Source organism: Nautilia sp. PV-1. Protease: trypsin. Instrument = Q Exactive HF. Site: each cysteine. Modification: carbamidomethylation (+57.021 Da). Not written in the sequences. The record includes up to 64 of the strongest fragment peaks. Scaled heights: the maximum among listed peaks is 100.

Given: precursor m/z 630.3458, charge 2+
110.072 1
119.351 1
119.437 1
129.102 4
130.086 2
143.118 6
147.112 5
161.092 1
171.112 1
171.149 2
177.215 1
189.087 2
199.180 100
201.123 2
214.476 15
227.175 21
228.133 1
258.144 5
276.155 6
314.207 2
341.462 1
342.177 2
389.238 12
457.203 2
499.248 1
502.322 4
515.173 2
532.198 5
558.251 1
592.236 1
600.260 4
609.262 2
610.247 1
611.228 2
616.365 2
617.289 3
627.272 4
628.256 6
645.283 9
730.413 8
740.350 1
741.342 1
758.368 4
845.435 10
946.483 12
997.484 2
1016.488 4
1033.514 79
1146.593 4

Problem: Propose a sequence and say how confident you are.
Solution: LISTDNNIIEK
Estimated probability: 99%

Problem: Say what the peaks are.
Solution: 129.10 y1-H2O | 130.09 y1-NH3 | 147.11 y1 | 161.09 internal ST-CO | 189.09 internal ST | 199.18 a2 | 201.12 internal IS | 227.18 b2 | 228.13 internal NI | 258.14 y2-H2O | 276.16 y2 | 314.21 b3 | 342.18 internal NNI | 389.24 y3 | 457.20 internal DNNI | 502.32 y4 | 616.37 y5 | 730.41 y6 | 740.35 b7-H2O | 741.34 b7-NH3 | 758.37 b7 | 845.44 y7 | 946.48 y8 | 1016.49 y9-NH3 | 1033.51 y9 | 1146.59 y10

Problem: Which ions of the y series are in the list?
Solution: y1, y2, y3, y4, y5, y6, y7, y8, y9 and y10.

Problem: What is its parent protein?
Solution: HP0268 domain-containing protein (NAMH_0268, B9L7T4, Nautilia profundicola), residues 5 to 15.